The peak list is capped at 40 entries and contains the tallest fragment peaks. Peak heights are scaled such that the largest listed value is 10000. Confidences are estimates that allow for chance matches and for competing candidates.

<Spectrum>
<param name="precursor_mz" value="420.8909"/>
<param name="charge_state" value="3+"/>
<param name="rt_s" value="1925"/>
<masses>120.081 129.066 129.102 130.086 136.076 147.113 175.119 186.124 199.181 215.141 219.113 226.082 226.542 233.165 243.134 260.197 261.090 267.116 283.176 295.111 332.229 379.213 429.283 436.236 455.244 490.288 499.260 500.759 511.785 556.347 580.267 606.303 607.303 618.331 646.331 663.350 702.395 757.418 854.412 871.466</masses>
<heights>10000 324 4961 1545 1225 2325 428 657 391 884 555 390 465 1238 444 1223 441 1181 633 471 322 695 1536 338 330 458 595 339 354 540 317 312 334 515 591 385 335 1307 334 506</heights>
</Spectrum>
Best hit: FLENPDREIK (prob. 99%)
Chemical formula: C56H89N15O18
Calculated mass: 1259.6510 Da
Mass error: -0.1 ppm
Source protein: tRNA (guanine-N(7)-)-methyltransferase (trmB, H9UCX0)
Protein's organism: Fervidobacterium pennivorans
Measured neutral mass: 1259.651 Da
Ions assigned: 120.08 Imm-F, 129.10 y(1)-H2O, 130.09 y(1)-NH3, 147.11 y(1), 215.14 internal-LE-CO, 233.17 a(2), 243.13 internal-LE, 260.20 y(2), 379.21 y(6)²⁺, 436.24 y(7)²⁺, 500.76 y(8)²⁺, 757.42 y(6), 854.41 b(7)-H2O, 871.47 y(7)

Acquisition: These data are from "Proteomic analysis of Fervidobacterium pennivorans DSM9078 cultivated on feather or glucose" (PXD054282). The material is from Fervidobacterium pennivorans DSM 9078. The sample: strain: DSM 9078; genome: CP003260. The proteins had been digested by trypsin. Spectrometer: Orbitrap Exploris 480.